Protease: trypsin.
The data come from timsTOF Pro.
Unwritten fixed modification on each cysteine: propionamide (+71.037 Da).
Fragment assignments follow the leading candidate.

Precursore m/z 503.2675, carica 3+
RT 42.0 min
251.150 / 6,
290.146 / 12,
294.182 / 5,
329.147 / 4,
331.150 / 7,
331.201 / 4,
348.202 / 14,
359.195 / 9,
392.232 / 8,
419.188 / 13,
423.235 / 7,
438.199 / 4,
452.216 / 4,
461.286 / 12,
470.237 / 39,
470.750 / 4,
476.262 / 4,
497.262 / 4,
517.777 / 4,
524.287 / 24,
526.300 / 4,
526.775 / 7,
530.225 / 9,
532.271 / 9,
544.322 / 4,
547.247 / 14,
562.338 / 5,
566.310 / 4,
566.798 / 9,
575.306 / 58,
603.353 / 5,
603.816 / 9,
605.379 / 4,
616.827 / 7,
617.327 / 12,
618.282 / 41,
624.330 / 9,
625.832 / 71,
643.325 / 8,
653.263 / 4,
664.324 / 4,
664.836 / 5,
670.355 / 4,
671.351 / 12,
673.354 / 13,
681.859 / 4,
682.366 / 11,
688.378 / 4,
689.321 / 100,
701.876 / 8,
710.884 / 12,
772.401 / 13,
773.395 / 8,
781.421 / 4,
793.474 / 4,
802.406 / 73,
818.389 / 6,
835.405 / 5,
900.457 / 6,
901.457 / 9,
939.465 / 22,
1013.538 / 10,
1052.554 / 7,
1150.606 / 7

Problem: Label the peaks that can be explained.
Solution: 290.146 y2 | 419.188 y3 | 547.247 y4 | 618.282 y5 | 689.321 y6 | 802.406 y7 | 939.465 y8 | 470.237 y8++ | 1052.554 y9 | 526.775 y9++ | 575.306 y10++ | 625.832 y11++ | 682.366 y12++ | 710.884 y13++ | 359.195 b4 | 530.225 y4-NH3 | 517.777 y9-H2O++ | 566.798 y10-NH3++ | 616.827 y11-H2O++ | 617.327 y11-NH3++ | 673.354 y12-H2O++ | 701.876 y13-H2O++ | 688.378 b7-H2O | 497.262 precursor-H2O+++ | 251.150 int(LH) | 329.147 int(AQE) | 348.202 int(PLH) | 461.286 int(PLHL)

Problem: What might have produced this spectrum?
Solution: SGLTPLHLAAQEDR
Certainty: confident, 99%
Next best: n/a

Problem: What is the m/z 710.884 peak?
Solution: It is y13++ at m/z 710.884: the last 13 residues (GLTPLHLAAQEDR), charge 2+.

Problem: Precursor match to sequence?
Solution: The expected m/z is 503.2670, making the error +1.1 ppm.

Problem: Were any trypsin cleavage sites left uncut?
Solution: No, none.